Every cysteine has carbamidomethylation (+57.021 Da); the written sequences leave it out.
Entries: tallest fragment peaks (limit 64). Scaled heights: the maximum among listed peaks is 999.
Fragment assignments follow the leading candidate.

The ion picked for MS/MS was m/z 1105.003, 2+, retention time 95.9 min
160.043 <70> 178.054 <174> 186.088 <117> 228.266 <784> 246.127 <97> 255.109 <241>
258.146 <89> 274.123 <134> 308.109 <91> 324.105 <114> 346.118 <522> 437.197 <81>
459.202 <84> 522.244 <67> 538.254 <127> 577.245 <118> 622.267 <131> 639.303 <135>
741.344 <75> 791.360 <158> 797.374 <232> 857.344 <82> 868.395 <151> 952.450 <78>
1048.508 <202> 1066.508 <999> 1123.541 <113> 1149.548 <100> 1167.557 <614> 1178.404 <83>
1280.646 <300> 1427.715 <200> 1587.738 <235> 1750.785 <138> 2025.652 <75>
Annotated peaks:
186.088 b(2)
246.127 int(CL-CO)
258.146 y(2)-H2O
274.123 int(CL)
308.109 int(CF)
324.105 int(YC)
346.118 b(3)
459.202 b(4)
538.254 y(4)
622.267 b(5)
639.303 y(5)
797.374 y(7)
868.395 y(8)
1048.508 y(10)-H2O
1066.508 y(10)
1149.548 y(11)-H2O
1167.557 y(11)
1280.646 y(12)
1427.715 y(13)
1587.738 y(14)
1750.785 y(15)
Best match: GQCLYCFITPTAGTTFDEK
Match confidence: secure
Bonds covered: 12 of 18
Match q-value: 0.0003
Precursor neutral mass: 2207.991 Da
Residues whose order the peaks leave open: G1-Q2, P10-T11, G13-T14, F16-K19

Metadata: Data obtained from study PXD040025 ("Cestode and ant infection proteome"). Origin (species): Temnothorax nylanderi. Protease for the digest: trypsin. Spectra were recorded on Q Exactive HF using HCD fragmentation.